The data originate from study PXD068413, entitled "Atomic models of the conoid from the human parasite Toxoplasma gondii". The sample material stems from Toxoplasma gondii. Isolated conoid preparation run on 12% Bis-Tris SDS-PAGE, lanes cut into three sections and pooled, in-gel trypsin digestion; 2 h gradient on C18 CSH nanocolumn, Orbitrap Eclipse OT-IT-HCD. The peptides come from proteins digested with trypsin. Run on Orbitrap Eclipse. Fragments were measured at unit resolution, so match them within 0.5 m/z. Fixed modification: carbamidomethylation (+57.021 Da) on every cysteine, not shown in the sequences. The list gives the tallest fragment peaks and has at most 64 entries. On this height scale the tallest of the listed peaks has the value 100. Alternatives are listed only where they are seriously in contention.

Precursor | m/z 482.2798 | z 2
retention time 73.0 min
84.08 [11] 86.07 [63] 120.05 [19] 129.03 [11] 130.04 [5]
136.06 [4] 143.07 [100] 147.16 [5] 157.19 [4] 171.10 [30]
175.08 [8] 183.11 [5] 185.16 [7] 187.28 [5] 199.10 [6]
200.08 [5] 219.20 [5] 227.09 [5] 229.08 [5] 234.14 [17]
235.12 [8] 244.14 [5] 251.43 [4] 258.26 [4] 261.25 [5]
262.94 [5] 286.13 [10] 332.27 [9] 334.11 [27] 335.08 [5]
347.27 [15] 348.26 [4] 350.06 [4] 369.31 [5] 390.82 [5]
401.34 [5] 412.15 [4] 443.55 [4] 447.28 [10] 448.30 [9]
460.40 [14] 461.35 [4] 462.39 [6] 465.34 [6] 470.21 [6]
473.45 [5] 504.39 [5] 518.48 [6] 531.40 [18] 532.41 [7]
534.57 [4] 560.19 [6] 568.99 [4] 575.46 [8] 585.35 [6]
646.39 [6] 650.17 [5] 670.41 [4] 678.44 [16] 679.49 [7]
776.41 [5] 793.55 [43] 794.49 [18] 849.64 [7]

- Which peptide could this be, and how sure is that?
  1) GLDFALLSK [99%]

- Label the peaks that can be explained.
  86.07 Imm-L/I; 120.05 Imm-F; 129.03 y1-H2O+; 143.07 a2+; 147.16 y1+; 171.10 b2+; 234.14 y2+; 258.26 a3+; 286.13 b3+; 347.27 y3+; 460.40 y4+; 461.35 y4+ iso1; 504.39 b5+; 531.40 y5+; 532.41 y5+ iso1; 678.44 y6+; 679.49 y6+ iso1; 776.41 y7-NH3+; 793.55 y7+; 794.49 y7+ iso1

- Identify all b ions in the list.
  b2, b3 and b5.

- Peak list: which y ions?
  y1, y2, y3, y4, y5, y6 and y7.

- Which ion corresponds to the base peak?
  Assignment for m/z 143.07: a2+, i.e. the first 2 residues (GL), charge 1+, minus CO.